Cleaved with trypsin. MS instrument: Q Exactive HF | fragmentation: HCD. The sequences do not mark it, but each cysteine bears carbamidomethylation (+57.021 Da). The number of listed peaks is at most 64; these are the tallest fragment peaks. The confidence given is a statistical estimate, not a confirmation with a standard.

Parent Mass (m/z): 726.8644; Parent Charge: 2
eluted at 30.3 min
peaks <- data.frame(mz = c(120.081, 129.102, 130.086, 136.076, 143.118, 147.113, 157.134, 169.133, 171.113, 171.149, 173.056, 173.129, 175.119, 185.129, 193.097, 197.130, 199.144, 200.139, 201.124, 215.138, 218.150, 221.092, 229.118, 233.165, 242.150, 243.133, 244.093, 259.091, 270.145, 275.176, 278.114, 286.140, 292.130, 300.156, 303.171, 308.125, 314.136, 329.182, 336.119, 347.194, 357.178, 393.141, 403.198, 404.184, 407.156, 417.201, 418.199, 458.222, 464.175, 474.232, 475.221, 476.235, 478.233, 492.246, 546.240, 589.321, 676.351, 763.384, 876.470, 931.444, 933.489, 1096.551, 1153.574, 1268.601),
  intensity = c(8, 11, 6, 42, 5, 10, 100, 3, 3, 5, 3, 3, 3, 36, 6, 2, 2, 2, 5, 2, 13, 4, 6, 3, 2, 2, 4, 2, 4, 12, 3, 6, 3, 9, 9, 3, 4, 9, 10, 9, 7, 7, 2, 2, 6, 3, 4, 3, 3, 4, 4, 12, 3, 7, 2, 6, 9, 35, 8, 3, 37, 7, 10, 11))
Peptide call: ALDGYGISSLEEAK
Certainty: very strong
PTMs: none
Formula: C63H101N15O24
Matched intensity: 81%
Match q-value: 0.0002
Order not fixed by the main ion series: A1-L2
Ion assignments:
  129.102 y1-H2O
  130.086 y1-NH3
  136.076 Y immonium
  143.118 internal-GI-CO
  147.113 y1
  157.134 a2
  171.113 internal-GI
  173.056 internal-DG
  185.129 b2
  193.097 internal-GY-CO
  200.139 y2-H2O
  201.124 y2-NH3
  215.138 internal-LE-CO
  218.150 y2
  221.092 internal-GY
  229.118 internal-LD
  243.133 internal-LE
  259.091 internal-EE
  278.114 internal-GYG
  286.140 internal-LDG
  300.156 b3
  329.182 y3-H2O
  336.119 internal-DGY
  347.194 y3
  357.178 b4
  393.141 internal-DGYG
  417.201 internal-SSLE
  458.222 y4-H2O
  476.235 y4
  589.321 y5
  676.351 y6
  763.384 y7
  876.470 y8
  933.489 y9
  1096.551 y10
  1153.574 y11
  1268.601 y12